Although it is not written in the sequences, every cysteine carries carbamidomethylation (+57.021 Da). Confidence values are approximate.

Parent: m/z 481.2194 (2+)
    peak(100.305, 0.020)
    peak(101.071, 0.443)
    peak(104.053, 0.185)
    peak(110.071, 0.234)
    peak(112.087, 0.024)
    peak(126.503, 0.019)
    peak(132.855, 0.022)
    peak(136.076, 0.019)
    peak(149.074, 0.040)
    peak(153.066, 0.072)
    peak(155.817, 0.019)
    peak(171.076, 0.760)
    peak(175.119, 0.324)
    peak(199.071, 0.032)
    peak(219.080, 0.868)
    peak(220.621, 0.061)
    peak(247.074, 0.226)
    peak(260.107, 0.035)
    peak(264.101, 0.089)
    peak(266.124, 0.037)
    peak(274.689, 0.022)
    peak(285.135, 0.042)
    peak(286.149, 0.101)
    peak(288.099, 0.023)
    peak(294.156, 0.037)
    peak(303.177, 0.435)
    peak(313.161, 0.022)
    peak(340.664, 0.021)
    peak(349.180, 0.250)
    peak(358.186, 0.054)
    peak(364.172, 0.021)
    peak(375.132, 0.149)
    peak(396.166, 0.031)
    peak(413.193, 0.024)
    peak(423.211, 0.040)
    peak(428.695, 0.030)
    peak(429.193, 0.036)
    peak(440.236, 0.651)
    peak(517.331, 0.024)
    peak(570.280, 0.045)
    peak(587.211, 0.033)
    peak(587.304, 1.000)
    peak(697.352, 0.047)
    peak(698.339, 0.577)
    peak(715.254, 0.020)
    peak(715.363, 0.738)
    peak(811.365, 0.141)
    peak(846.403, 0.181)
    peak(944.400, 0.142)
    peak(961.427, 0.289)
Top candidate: DMQFHQR (confidence 99%)
PTMs: none
Calculated monoisotopic mass: 960.4236 Da
Error: +0.7 ppm
Backbone bonds with an ion: 6 of 6
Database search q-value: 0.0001
From protein: Beta-crystallin B1 (crybb1, Q6DGZ8)
Position in protein: 216-222
Measured neutral mass: 960.424 Da
Assigned peaks:
ion	m/z
y4	587.304
a2	219.080
y5	715.363
y3	440.236
y5-NH3	698.339
immonium Q	101.071
y2	303.177
y1	175.119
p	961.427
immonium H	110.071
b2	247.074
immonium M	104.053
y6	846.403
b3	375.132
y2-NH3	286.149
y5++	358.186
y4-NH3	570.280
internal-FH	285.135
y3-NH3	423.211
internal-HQ	266.124
y4++	294.156
internal-MQ	260.107
immonium R-NH3	112.087
internal-QFH	413.193

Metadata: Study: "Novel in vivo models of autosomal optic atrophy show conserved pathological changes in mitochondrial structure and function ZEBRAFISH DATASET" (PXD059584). The sample derives from Danio rerio. Sample details: material: larval heads. Proteolysis: trypsin. Acquisition instrument: Q Exactive. Fragment peaks have been charge-reduced to 1+ wherever their charge could be determined.